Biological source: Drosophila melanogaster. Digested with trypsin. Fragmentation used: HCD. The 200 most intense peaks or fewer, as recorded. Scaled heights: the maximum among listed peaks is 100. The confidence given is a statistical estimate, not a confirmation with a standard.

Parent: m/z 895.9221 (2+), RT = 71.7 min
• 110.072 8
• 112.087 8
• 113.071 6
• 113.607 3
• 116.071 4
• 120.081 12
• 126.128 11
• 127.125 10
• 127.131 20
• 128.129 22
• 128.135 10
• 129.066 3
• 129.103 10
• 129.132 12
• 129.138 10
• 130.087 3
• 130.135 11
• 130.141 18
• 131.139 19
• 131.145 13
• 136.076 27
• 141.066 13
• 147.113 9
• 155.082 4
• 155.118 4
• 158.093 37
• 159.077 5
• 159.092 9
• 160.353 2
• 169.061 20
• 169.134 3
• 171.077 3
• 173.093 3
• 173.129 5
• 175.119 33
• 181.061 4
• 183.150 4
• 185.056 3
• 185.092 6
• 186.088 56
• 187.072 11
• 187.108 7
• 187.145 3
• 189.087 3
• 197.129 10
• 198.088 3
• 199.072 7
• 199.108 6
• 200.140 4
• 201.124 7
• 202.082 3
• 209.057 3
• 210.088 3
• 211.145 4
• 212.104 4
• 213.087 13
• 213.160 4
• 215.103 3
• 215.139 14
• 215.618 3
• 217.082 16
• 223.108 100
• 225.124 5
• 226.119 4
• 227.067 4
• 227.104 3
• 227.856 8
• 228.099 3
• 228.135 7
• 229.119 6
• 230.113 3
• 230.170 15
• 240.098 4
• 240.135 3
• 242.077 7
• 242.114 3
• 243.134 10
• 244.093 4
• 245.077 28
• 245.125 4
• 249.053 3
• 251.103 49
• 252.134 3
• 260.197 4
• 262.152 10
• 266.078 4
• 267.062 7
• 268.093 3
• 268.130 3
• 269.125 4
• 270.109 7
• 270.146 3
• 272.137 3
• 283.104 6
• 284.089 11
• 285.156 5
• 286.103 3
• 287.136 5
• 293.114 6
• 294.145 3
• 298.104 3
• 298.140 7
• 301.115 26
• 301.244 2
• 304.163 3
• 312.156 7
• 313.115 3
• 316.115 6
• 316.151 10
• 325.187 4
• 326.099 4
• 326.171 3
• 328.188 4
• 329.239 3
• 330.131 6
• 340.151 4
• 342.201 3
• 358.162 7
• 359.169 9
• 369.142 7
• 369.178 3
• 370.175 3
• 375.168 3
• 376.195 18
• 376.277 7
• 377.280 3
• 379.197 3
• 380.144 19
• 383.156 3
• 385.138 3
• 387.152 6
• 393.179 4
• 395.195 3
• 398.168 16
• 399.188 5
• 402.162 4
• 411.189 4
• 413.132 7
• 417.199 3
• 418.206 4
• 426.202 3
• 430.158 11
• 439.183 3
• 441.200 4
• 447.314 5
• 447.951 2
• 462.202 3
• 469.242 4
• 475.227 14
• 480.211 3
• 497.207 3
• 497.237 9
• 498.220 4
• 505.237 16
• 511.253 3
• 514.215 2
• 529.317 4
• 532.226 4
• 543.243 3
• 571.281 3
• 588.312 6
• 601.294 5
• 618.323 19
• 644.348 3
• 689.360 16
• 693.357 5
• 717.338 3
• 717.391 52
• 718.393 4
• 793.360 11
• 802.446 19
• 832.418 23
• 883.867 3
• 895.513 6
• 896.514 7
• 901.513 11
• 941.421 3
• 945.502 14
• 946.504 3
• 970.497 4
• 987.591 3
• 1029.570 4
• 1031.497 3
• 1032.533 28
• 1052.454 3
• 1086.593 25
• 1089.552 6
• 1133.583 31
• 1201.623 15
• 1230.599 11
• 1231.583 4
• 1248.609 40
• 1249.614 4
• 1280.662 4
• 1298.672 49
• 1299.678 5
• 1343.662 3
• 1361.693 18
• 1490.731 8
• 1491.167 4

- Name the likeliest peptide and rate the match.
    NADELDTSLDVLENSR [very strong, 99%]

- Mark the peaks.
  R-NH3 immonium (112.087), reporter (126.128), reporter (127.125), reporter (127.131), reporter (128.129), reporter (128.135), reporter (129.132), reporter (129.138), reporter (130.135), reporter (130.141), reporter (131.139), reporter (131.145), a2 (158.093), b2-NH3 (169.061), y1 (175.119), b2 (186.088), y2-NH3 (245.125), y2 (262.152), b3-H2O (283.104), b3-NH3 (284.089), internal ADE-H2O (298.104), internal SLD-H2O (298.140), b3 (301.115), internal ADE (316.115), internal SLD (316.151), internal LDV (328.188), internal DEL-H2O (340.151), internal VLE (342.201), internal DEL (358.162), y3-NH3 (359.169), y3 (376.195), a4 (402.162), b4-NH3 (413.132), internal LDTS (417.199), b4 (430.158), y4 (505.237), b5 (543.243), y5-NH3 (601.294), y5 (618.323), y6 (717.391), y6 13C (718.393), y7 (832.418), b9-H2O (941.421), y8 (945.502), y8 13C (946.504), y9 (1032.533), y10 (1133.583), y11-H2O (1230.599), y11-NH3 (1231.583), y11 (1248.609), y11 13C (1249.614), y12 (1361.693), y13 (1490.731)

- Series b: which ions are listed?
  b2, b3, b4 and b5.

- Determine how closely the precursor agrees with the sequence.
  The expected m/z is 895.9238, making the error -1.9 ppm.

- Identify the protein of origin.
  BRWD3 (BRWD3, Q9VC96), residues 1985 to 2000.